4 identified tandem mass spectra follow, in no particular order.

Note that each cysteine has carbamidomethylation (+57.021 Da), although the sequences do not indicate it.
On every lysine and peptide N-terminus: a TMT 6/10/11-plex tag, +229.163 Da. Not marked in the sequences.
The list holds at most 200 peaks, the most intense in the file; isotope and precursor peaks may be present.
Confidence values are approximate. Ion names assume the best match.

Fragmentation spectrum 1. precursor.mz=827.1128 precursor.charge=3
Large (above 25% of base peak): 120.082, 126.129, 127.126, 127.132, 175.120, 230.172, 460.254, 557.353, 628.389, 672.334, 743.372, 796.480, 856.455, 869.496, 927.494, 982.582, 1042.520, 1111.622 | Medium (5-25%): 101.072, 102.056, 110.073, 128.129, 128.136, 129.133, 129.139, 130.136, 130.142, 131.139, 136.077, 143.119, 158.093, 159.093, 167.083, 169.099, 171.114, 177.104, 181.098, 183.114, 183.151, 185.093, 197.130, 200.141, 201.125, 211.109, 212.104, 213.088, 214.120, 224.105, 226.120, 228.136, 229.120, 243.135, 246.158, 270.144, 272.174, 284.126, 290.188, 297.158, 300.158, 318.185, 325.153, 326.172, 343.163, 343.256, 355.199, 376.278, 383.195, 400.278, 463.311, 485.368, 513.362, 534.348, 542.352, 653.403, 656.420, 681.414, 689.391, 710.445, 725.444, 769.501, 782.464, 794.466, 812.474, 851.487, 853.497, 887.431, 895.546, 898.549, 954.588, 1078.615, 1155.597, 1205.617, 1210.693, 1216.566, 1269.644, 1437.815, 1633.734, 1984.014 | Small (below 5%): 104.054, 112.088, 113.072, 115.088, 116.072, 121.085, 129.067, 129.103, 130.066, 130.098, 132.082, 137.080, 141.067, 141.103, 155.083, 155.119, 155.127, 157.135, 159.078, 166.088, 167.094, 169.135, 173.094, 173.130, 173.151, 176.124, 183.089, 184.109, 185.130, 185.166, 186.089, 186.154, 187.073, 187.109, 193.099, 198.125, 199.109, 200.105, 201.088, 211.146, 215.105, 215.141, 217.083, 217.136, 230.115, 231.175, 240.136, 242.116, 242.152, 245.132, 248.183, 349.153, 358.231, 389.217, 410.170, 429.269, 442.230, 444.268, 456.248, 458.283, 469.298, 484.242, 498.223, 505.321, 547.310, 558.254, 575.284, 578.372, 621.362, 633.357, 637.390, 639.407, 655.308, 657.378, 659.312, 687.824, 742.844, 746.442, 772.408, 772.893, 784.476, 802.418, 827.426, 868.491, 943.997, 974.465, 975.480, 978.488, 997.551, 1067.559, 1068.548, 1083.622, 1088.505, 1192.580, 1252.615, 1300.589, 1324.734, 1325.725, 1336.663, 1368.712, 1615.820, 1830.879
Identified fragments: 175.120 (y(1)), 389.217 (y(3)), 460.254 (y(4)), 575.284 (y(5)), 672.334 (y(6)), 743.372 (y(7)), 856.455 (y(8)), 927.494 (y(9)), 1042.520 (y(10)), 1155.597 (y(11)), 1269.644 (y(12)), 1368.712 (y(13)), 343.256 (b(1)), 400.278 (b(2)), 513.362 (b(3)), 628.389 (b(4)), 725.444 (b(5)), 812.474 (b(6)), 869.496 (b(7)), 982.582 (b(8)), 1111.622 (b(9)), 1210.693 (b(10)), 1324.734 (b(11)), 1437.815 (b(12)), 158.093 (y(1)-NH3), 558.254 (y(5)-NH3), 655.308 (y(6)-NH3), 1252.615 (y(12)-NH3), 794.466 (b(6)-H2O), 851.487 (b(7)-H2O), 485.368 (a(3)), 784.476 (a(6)), 954.588 (a(8)), 1083.622 (a(9)), 141.103 (internal AP-CO), 143.119 (internal GI-CO), 157.135 (internal AL-CO), 159.078 (internal DA-CO), 167.083 (internal PS-H2O), 169.099 (internal AP), 171.114 (internal GI), 185.093 (internal PS), 185.130 (internal AL), 187.073 (internal DA), 187.109 (internal VD-CO), 200.141 (internal NL-CO), 201.125 (internal ID-CO), 213.088 (internal DP), 214.120 (internal VN), 215.105 (internal VD), 215.141 (internal IE-CO), 224.105 (internal PSG-H2O), 228.136 (internal NL), 229.120 (internal ID), 242.116 (internal PSG), 243.135 (internal IE), 284.126 (internal APD), 300.158 (internal GIE), 325.153 (internal EVN-H2O), 326.172 (internal IDP), 343.163 (internal EVN), 355.199 (internal PSGI), 383.195 (internal GIDP), 442.230 (internal VNLD), 456.248 (internal IEVN), 484.242 (internal PSGIE), 498.223 (internal PDAVD), 102.056 (imm. E), 112.088 (imm. R-NH3), 230.172 (whole tag), 126.129 (reporter), 127.126 (reporter), 127.132 (reporter), 128.129 (reporter), 128.136 (reporter), 129.133 (reporter), 129.139 (reporter), 130.136 (reporter), 130.142 (reporter), 131.139 (reporter), 176.124 (y(1) isotope), 231.175 (whole tag isotope)
Peptide call: LGIDPSGIEVNLDALAPDAVDR, probability 0.99
Modifications: only the fixed ones | Molecular formula: C105[13C]4H180N27[15N]O37 | Matched intensity: 63%

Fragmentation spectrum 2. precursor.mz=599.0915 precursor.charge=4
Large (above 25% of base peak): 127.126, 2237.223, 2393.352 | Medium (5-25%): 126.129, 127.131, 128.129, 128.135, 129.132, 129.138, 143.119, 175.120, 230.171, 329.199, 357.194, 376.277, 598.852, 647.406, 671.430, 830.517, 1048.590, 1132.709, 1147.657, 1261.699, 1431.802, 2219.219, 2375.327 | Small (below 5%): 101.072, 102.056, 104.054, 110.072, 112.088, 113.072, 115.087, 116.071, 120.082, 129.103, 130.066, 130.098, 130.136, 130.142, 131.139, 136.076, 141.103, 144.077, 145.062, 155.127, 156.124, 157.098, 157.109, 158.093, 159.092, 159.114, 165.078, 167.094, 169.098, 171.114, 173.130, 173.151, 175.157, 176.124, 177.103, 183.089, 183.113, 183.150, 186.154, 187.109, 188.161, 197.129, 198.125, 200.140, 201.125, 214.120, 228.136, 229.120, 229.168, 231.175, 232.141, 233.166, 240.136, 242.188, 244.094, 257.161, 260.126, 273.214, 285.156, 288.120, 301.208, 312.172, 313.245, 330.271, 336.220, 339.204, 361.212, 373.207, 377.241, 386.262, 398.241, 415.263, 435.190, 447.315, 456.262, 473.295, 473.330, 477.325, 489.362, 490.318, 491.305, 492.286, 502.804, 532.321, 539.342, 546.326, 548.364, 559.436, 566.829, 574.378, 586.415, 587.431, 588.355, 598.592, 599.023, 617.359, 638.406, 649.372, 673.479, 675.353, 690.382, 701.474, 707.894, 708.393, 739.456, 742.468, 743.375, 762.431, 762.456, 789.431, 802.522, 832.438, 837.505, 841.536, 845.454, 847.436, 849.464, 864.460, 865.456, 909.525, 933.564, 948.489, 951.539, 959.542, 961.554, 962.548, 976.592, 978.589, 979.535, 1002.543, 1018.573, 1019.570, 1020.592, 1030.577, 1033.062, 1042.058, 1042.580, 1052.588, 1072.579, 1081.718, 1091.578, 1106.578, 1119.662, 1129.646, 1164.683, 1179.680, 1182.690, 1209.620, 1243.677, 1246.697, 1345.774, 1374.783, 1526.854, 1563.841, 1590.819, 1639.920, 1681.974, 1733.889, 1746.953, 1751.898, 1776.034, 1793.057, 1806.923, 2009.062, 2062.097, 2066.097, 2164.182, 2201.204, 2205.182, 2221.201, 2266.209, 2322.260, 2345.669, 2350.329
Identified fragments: 175.120 (y(1)), 647.406 (y(3)), 762.431 (y(4)), 849.464 (y(5)), 1019.570 (y(7)), 566.829 (y(8) 2+), 1246.697 (y(9)), 1345.774 (y(10)), 1563.841 (y(12)), 1806.923 (y(14)), 587.431 (b(1)), 701.474 (b(2)), 830.517 (b(3)), 961.554 (b(4)), 1048.590 (b(5)), 1147.657 (b(6)), 1261.699 (b(7)), 1374.783 (b(8)), 1431.802 (b(9)), 1746.953 (b(12)), 2219.219 (b(14)), 157.109 (y(1)-H2O), 158.093 (y(1)-NH3), 373.207 (y(4)-NH3 2+), 832.438 (y(5)-NH3), 1002.543 (y(7)-NH3), 708.393 (y(11)-NH3 2+), 1030.577 (b(5)-H2O), 1129.646 (b(6)-H2O), 1243.677 (b(7)-H2O), 707.894 (b(9)-NH3 2+), 865.456 (b(12)-NH3 2+), 2201.204 (b(14)-H2O), 559.436 (a(1)), 673.479 (a(2)), 802.522 (a(3)), 933.564 (a(4)), 1020.592 (a(5)), 1119.662 (a(6)), 2393.352 (p), 285.156 (internal NIG), 398.241 (internal NIGI), 675.353 (internal SDKD), 102.056 (imm. E), 104.054 (imm. M), 112.088 (imm. R-NH3), 230.171 (whole tag), 126.129 (reporter), 127.126 (reporter), 127.131 (reporter), 128.129 (reporter), 128.135 (reporter), 129.132 (reporter), 129.138 (reporter), 130.136 (reporter), 130.142 (reporter), 131.139 (reporter), 176.124 (y(1) isotope), 231.175 (whole tag isotope)
Peptide call: KNEMSVNIGISDKDR, probability 0.99
Modifications: only the fixed ones | Molecular formula: C93[13C]12H180N25[15N]3O32S | Matched intensity: 63% | Protein: DNA starvation/stationary phase protection protein (H16_A3108, Q0K738) | Taxon: Cupriavidus necator

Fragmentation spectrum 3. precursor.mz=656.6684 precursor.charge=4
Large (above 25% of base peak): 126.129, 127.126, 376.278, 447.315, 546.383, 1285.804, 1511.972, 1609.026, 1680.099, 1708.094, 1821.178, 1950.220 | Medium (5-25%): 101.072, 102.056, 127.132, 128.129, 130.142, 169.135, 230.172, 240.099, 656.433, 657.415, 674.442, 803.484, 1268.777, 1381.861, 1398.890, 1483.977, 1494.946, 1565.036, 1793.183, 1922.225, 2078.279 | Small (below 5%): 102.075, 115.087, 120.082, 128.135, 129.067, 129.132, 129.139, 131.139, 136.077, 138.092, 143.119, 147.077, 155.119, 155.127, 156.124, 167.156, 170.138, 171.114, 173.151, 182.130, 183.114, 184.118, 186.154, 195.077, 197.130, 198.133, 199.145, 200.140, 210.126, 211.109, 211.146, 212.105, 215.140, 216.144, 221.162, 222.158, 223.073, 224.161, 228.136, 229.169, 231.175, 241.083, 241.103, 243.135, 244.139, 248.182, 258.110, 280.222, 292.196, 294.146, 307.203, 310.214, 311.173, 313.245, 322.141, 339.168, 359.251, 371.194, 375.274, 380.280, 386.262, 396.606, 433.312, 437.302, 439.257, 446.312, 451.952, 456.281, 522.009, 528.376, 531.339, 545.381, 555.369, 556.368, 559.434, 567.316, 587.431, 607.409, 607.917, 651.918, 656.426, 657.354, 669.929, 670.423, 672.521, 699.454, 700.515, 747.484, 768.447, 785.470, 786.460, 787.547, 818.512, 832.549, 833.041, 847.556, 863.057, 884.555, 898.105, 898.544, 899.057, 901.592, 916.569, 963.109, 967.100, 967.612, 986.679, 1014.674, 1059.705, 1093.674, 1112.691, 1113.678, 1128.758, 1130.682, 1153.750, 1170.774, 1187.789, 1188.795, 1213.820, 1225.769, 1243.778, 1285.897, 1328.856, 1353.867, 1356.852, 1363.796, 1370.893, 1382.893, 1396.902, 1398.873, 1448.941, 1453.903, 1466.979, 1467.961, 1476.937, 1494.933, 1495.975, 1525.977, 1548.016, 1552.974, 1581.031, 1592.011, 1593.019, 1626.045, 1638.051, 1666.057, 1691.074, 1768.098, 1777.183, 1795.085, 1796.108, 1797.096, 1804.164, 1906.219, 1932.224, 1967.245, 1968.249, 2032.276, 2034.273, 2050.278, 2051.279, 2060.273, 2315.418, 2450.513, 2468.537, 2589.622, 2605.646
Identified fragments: 376.278 (y(1)), 447.315 (y(2)), 224.161 (y(2) 2+), 546.383 (y(3)), 674.442 (y(4)), 803.484 (y(5)), 916.569 (y(6)), 1112.691 (y(8)), 1225.769 (y(9)), 669.929 (y(10) 2+), 587.431 (b(1)), 700.515 (b(2)), 787.547 (b(3)), 901.592 (b(4)), 1014.674 (b(5)), 1170.774 (b(6)), 1285.804 (b(7)), 1398.890 (b(8)), 1511.972 (b(9)), 1609.026 (b(10)), 1708.094 (b(11)), 1821.178 (b(12)), 1950.220 (b(13)), 2078.279 (b(14)), 359.251 (y(1)-NH3), 528.376 (y(3)-H2O), 656.433 (y(4)-H2O), 785.470 (y(5)-H2O), 786.460 (y(5)-NH3), 884.555 (b(4)-NH3), 1153.750 (b(6)-NH3), 1268.777 (b(7)-NH3), 1381.861 (b(8)-NH3), 1494.946 (b(9)-NH3), 747.484 (b(9)-H2O 2+), 1592.011 (b(10)-NH3), 1691.074 (b(11)-NH3), 1804.164 (b(12)-NH3), 1932.224 (b(13)-H2O), 967.100 (b(13)-NH3 2+), 2060.273 (b(14)-H2O), 559.434 (a(1)), 672.521 (a(2)), 986.679 (a(5)), 1370.893 (a(8)), 1483.977 (a(9)), 1581.031 (a(10)), 1680.099 (a(11)), 1793.183 (a(12)), 1922.225 (a(13)), 2050.278 (a(14)), 143.119 (internal VA-CO), 169.135 (internal PV-CO), 171.114 (internal VA), 197.130 (internal PV), 200.140 (internal NI-CO), 211.146 (internal LP), 215.140 (internal LE-CO), 228.136 (internal NI), 240.099 (internal EQ-H2O), 243.135 (internal LE), 258.110 (internal EQ), 310.214 (internal LPV), 371.194 (internal LEQ), 439.257 (internal DLLP), 567.316 (internal PVLEQ), 101.072 (imm. Q), 102.056 (imm. E), 230.172 (whole tag), 126.129 (reporter), 127.126 (reporter), 127.132 (reporter), 128.129 (reporter), 128.135 (reporter), 129.132 (reporter), 129.139 (reporter), 130.142 (reporter), 131.139 (reporter), 102.075 (imm. Q isotope), 170.138 (internal PV-CO isotope), 198.133 (internal PV isotope), 216.144 (internal LE-CO isotope), 231.175 (whole tag isotope), 241.103 (internal EQ-H2O isotope), 244.139 (internal LE isotope), 1593.019 (b(10)-NH3 isotope), 2051.279 (a(14) isotope)
Peptide call: KISNIRDLLPVLEQVAK, probability 0.99
Modifications: only the fixed ones | Molecular formula: C111[13C]12H214N27[15N]3O31 | Matched intensity: 88% | Protein: Chaperonin GroEL (groEL, Q0KDR7) | Taxon: Cupriavidus necator

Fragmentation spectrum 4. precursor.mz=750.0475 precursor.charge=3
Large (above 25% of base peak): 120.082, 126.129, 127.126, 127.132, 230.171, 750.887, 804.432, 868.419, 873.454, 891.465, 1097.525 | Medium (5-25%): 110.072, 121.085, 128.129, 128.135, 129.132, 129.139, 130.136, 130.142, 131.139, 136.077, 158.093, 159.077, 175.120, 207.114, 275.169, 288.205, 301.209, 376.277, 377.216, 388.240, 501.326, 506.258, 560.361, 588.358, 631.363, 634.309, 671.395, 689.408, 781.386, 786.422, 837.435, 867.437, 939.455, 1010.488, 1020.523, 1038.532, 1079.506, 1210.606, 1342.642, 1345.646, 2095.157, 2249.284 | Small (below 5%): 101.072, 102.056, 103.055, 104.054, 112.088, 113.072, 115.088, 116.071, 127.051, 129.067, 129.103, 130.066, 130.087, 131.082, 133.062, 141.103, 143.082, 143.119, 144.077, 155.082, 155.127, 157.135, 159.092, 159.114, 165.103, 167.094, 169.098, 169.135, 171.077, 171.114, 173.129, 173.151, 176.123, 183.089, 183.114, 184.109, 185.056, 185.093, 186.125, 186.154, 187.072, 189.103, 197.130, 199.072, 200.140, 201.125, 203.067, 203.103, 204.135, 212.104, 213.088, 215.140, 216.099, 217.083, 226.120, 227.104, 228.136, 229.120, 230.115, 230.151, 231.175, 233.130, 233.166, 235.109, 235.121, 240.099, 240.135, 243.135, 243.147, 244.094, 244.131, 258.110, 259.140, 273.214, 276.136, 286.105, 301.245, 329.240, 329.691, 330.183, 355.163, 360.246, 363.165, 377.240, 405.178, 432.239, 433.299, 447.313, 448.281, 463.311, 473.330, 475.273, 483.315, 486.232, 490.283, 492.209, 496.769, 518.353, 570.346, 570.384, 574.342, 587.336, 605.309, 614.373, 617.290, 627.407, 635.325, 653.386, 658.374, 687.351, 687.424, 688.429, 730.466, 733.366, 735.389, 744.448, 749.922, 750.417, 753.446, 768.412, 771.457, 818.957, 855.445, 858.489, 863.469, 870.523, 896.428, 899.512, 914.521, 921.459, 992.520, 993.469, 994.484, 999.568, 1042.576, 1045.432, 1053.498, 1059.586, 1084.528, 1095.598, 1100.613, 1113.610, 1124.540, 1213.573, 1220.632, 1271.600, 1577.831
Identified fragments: 175.120 (y(1)), 377.216 (y(3)), 506.258 (y(4)), 781.386 (y(6)), 868.419 (y(7)), 939.455 (y(8)), 1010.488 (y(9)), 1097.525 (y(10)), 1210.606 (y(11)), 301.209 (b(1)), 388.240 (b(2)), 501.326 (b(3)), 588.358 (b(4)), 689.408 (b(5)), 804.432 (b(6)), 891.465 (b(7)), 1038.532 (b(8)), 158.093 (y(1)-NH3), 259.140 (y(2)-NH3), 617.290 (y(5)-NH3), 993.469 (y(9)-NH3), 1079.506 (y(10)-H2O), 483.315 (b(3)-H2O), 570.346 (b(4)-H2O), 671.395 (b(5)-H2O), 786.422 (b(6)-H2O), 873.454 (b(7)-H2O), 1020.523 (b(8)-H2O), 1220.632 (b(10)-H2O), 273.214 (a(1)), 360.246 (a(2)), 473.330 (a(3)), 560.361 (a(4)), 863.469 (a(7)), 115.088 (internal AA-CO), 131.082 (internal SA-CO), 143.082 (internal AA), 159.077 (internal SA), 173.129 (internal SL-CO), 183.114 (internal SL-H2O), 185.056 (internal DS-H2O), 185.093 (internal TT-H2O), 199.072 (internal TD-H2O), 201.125 (internal SL), 203.067 (internal DS), 203.103 (internal TT), 207.114 (internal SF-CO), 212.104 (internal SAA-H2O), 217.083 (internal TD), 230.115 (internal SAA), 235.109 (internal SF), 240.099 (internal QE-H2O), 258.110 (internal QE), 276.136 (internal FQ), 363.165 (internal SFQ), 405.178 (internal FQE), 492.209 (internal SFQE), 101.072 (imm. Q), 102.056 (imm. E), 112.088 (imm. R-NH3), 120.082 (imm. F), 230.171 (whole tag), 126.129 (reporter), 127.126 (reporter), 127.132 (reporter), 128.129 (reporter), 128.135 (reporter), 129.132 (reporter), 129.139 (reporter), 130.136 (reporter), 130.142 (reporter), 131.139 (reporter), 121.085 (imm. F isotope), 176.123 (y(1) isotope), 231.175 (whole tag isotope)
Peptide call: ASLSTDSFISAASFQETTR, probability 0.99
Modifications: only the fixed ones | Molecular formula: C94[13C]4H155N24[15N]O35 | Matched intensity: 69% | Protein: DNA-directed RNA polymerase subunit beta' (rpoC, Q0K607) | Taxon: Cupriavidus necator

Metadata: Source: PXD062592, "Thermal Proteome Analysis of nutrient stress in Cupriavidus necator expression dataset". Organism: Cupriavidus necator H16. Proteins were subjected to digestion with trypsin. The instrument in this experiment was Q Exactive. Peaks come from MaxQuant's processed lists, in which most multiply charged fragments are given as 1+.